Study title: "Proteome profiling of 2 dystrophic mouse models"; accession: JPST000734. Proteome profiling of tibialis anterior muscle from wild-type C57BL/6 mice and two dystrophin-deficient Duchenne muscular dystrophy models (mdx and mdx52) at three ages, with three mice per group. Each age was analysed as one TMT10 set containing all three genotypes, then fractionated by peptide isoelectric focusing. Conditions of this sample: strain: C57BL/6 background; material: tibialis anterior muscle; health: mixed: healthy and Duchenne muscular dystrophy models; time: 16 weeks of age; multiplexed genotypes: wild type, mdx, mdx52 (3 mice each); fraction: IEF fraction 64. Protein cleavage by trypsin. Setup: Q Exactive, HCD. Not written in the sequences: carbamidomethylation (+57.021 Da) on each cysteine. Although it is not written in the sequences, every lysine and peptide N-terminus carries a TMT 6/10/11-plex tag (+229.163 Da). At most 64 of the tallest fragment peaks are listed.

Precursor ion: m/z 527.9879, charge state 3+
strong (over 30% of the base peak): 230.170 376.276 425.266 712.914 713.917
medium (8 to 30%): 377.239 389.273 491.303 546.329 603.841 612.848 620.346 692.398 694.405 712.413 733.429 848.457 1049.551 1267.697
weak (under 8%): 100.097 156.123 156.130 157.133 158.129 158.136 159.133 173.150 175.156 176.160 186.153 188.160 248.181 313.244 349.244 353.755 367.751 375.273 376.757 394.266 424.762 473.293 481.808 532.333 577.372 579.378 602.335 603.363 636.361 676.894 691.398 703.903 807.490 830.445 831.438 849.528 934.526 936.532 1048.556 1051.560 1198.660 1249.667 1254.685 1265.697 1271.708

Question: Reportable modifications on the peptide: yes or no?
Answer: No modifications to list.

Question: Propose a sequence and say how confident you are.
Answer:
1. FKDLEDK, 99%

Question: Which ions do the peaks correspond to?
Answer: y1 +K (376.276); y2 +D (491.303); y3 +E (620.346); y4 +L (733.429); y5 +D (848.457); y6²⁺ +K (603.363); b1 +F (377.239); b2²⁺ +K (367.751); b3 +D (849.528); b3²⁺ (425.266); b4²⁺ +L (481.808); b5²⁺ +E (546.329); b6²⁺ +D (603.841); y2-H2O (473.293); y3-H2O (602.335); y5-H2O (830.445); y5-NH3 (831.438); a1 (349.244); tag ion (230.170)

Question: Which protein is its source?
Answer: Ubiquitin carboxyl-terminal hydrolase 14 (Usp14, Q9JMA1), residues 374 to 380.